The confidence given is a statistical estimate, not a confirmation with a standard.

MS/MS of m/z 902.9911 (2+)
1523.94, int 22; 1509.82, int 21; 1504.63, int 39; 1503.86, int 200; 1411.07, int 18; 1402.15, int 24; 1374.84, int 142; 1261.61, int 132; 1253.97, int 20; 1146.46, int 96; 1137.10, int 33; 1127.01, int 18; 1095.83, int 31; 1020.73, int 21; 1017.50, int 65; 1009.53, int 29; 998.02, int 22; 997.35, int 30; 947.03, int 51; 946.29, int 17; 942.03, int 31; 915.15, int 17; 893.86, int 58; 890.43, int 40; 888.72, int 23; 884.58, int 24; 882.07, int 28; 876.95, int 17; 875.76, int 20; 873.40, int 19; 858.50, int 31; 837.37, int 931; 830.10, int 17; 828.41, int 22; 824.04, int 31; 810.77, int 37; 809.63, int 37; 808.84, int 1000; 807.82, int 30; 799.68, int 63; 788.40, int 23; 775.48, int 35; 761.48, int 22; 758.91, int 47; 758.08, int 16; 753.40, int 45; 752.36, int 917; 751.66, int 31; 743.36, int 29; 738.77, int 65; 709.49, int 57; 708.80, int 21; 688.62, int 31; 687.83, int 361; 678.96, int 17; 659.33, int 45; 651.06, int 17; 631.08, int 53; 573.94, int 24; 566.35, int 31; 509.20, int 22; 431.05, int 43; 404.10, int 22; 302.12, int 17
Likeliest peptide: (+304.21)-VLEEELEDLELGL
Conf.: 0.90
Not ruled out: none
PTMs: a TMTpro tag on the N-terminus; Theoretical neutral mass: 1803.9678 Da; Precursor mass error: -0.1 ppm; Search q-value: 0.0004; Order not shown by the fragments: L2-E4, E5-L6, L11-L13
Annotation: y3 at 302.12 | b1 at 404.10 | y4 at 431.05 | y6 at 659.33 | b4 at 775.48 | y7 at 788.40 | b6 at 1017.50 | b7 at 1146.46 | b8 at 1261.61 | b9 at 1374.84 | b10 at 1503.86

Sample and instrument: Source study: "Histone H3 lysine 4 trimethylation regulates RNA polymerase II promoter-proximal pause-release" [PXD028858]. Sample: Mus musculus. The peptides result from digestion with trypsin. Peptides were fragmented with CID and the spectra were recorded on Orbitrap Fusion Lumos. MS2 resolution: low (0.5 m/z tolerance).